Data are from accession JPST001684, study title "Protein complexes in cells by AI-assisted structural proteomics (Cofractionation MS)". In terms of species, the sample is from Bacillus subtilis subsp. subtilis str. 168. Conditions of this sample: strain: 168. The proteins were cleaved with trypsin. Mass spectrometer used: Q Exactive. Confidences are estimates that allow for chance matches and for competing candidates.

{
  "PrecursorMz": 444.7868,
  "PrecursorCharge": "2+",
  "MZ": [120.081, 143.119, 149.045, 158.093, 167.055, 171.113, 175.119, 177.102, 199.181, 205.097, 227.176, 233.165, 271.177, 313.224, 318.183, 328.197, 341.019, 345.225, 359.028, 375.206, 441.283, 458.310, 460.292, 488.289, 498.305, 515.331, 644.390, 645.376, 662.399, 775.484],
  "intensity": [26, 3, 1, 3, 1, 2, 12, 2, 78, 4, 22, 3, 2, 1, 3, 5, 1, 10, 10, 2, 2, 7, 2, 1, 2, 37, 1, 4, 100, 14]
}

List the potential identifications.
{"LLFGLGIR": 0.99}

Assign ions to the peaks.
- F immonium, 120.08
- GL-CO internal, 143.12
- y1-NH3, 158.09
- GL internal, 171.11
- y1, 175.12
- FG-CO internal, 177.10
- a2, 199.18
- FG internal, 205.10
- b2, 227.18
- y2-NH3, 271.18
- LFG internal, 318.18
- y3-NH3, 328.20
- y3, 345.23
- FGLG internal, 375.21
- y4-NH3, 441.28
- y4, 458.31
- y5-NH3, 498.31
- y5, 515.33
- y6-NH3, 645.38
- y6, 662.40
- y7, 775.48

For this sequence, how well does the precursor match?
Error -0.3 ppm vs. calculated m/z 444.7869.